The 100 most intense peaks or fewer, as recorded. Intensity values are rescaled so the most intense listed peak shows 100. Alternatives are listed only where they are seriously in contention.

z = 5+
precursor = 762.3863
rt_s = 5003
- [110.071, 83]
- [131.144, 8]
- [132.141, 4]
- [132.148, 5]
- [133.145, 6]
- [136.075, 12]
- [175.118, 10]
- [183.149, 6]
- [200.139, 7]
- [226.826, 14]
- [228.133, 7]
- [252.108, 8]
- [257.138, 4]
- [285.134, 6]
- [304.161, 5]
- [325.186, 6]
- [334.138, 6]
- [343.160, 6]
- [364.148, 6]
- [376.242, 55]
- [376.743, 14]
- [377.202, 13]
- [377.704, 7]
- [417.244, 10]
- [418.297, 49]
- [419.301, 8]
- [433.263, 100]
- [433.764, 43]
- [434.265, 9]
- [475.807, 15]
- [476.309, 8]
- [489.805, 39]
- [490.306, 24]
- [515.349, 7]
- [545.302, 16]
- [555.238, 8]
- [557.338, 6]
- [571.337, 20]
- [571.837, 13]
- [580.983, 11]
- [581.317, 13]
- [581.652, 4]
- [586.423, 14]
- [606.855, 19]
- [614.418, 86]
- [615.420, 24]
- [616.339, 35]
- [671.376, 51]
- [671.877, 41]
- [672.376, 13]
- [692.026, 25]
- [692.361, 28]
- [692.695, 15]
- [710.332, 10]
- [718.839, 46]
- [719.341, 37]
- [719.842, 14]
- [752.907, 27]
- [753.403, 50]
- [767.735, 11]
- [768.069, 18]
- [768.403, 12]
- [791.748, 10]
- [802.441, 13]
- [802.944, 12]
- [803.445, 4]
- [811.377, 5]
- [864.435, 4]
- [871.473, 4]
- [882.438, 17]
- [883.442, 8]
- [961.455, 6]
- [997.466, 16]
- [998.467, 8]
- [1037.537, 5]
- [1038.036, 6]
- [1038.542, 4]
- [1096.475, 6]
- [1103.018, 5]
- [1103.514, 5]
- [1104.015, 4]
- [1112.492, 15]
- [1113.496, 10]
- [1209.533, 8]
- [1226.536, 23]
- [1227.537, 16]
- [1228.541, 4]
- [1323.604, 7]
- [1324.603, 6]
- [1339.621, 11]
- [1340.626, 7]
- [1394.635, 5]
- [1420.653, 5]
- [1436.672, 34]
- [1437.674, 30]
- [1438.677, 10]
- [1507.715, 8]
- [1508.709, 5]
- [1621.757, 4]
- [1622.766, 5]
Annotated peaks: y1 +R (175.118); y2 +E (304.161); y3 +L (417.244); y4 +Q (545.302); y5 +A (616.339); y6 +H (753.403); y6++ (377.202); y7 +E (882.438); y8 +D (997.466); y9 +D (1112.492); y10 +N (1226.536); y11 +L (1339.621); y12 +P (1436.672); y12++ (718.839); y13 +A (1507.715); y14 +N (1621.757); y14++ (811.377); y19++ (1103.018); b1 +[+304.2071]-L (418.297); b2 +P (515.349); b3 +V (614.418); b4++ +H (376.242); b5++ +N (433.263); b6++ +I (489.805); b7++ +Y (571.337); b8++ +A (606.855); b9++ +E (671.376); b10++ +Y (752.907); b11++ +V (802.441); b12+++ +H (580.983); b15++ +FAD (1037.537); b15+++ (692.026); b17+++ +LN (767.735); y7-H2O (864.435); y12-NH3++ (710.332); a3 (586.423); int NI-CO (200.139); int NI (228.133); int HN (252.108); int HF-CO (257.138); int HF (285.134); int PLN (325.186); int FAD (334.138); int DLN (343.160); int YAE (364.148); int PLNDD (555.238); immonium H (110.071); immonium Y (136.075); reporter ion (131.144); reporter ion (132.141); reporter ion (132.148); reporter ion (133.145); b4++ isotope (376.743); y6++ isotope (377.704); b1 isotope (419.301); b5++ isotope (433.764); b5++ 2nd isotope (434.265); b6++ isotope (490.306); b7++ isotope (571.837); b12+++ isotope (581.317); b12+++ 2nd isotope (581.652); b3 isotope (615.420); b9++ isotope (671.877); b9++ 2nd isotope (672.376); b15+++ isotope (692.361); b15+++ 2nd isotope (692.695); y12++ isotope (719.341); y12++ 2nd isotope (719.842); b17+++ isotope (768.069); b17+++ 2nd isotope (768.403); b11++ isotope (802.944); b11++ 2nd isotope (803.445); y7 isotope (883.442); y8 isotope (998.467); b15++ isotope (1038.036); b15++ 2nd isotope (1038.542); y19++ isotope (1103.514); y19++ 2nd isotope (1104.015); y9 isotope (1113.496); y10 isotope (1227.537); y10 2nd isotope (1228.541); y11 isotope (1340.626); y12 isotope (1437.674); y12 2nd isotope (1438.677); y13 isotope (1508.709); y14 isotope (1622.766)
Peptide candidates:
1) [+304.2071]-LPVHNIYAEYVHFADLNAPLNDDEHAQLER - very strong
Calculated monoisotopic mass: 3806.8977 Da
Mass error: -0.7 ppm
Share of listed intensity explained: 94%
Neutral mass: 3806.895 Da

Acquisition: Enzyme: trypsin. Data acquired on Orbitrap Fusion Lumos.